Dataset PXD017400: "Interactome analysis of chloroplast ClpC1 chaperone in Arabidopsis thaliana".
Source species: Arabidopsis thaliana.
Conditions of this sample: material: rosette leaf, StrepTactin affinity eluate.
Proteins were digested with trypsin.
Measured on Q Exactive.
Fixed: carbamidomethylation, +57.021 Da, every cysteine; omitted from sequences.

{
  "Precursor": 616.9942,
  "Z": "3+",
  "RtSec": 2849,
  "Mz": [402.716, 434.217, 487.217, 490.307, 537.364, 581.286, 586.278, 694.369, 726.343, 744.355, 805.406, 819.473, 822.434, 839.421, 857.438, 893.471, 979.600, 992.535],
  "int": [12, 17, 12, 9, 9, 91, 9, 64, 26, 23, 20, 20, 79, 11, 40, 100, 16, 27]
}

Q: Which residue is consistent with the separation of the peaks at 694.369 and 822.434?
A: The gap is 128.065, which matches glutamine (Q), residue mass 128.059.

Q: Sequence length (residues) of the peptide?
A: Peptide length = 16 residues.

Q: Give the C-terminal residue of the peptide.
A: That is arginine (R).

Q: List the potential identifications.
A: TEQQVSALVAQIFQMR (0.99)

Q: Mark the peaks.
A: 434.22 y3; 581.29 y4; 694.37 y5; 822.43 y6; 893.47 y7; 992.54 y8; 487.22 b4; 586.28 b5; 744.36 b7; 857.44 b8; 805.41 y6-NH3; 726.34 b7-H2O; 839.42 b8-H2O

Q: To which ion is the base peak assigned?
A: What appears at m/z 893.471 is y7, namely the last 7 residues (AQIFQMR), charge 1+.

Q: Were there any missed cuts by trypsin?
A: Count: 0.

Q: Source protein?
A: Signal recognition particle subunit SRP54, chloroplastic (FFC, P37107), residues 484 to 499; number of other genes with the same peptide: 1.